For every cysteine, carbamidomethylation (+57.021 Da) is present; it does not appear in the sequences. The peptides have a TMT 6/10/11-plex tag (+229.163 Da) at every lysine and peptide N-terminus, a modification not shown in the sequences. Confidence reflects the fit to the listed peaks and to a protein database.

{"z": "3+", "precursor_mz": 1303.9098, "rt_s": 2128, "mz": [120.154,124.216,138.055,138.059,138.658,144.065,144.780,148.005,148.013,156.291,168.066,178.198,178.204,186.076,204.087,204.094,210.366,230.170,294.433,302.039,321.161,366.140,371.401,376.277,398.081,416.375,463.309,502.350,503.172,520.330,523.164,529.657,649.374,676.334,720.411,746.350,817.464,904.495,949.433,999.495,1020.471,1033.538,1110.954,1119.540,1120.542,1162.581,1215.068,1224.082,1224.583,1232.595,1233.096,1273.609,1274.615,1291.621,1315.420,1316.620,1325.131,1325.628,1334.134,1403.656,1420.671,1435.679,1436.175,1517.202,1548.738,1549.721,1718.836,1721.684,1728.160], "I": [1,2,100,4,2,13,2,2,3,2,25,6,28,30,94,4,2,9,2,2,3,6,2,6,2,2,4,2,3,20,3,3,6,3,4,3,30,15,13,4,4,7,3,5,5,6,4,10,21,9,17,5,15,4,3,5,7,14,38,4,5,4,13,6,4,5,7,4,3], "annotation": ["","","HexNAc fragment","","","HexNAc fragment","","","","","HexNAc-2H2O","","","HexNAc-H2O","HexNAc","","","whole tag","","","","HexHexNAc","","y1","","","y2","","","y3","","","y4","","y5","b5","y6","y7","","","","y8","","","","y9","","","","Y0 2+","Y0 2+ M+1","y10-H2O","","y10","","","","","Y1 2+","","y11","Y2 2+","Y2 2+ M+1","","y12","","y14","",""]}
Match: ENGTDAVQEEEESPAEGSK with an N-glycan of about 1445 Da, composition not settled, taking the precursor as the M+1 isotope peak (prob. 0.90)

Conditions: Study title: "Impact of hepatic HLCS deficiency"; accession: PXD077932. In terms of species, the sample is from Mus musculus. Digestion enzyme: trypsin. Fragmentation was carried out by HCD, with Orbitrap Fusion Lumos as the instrument.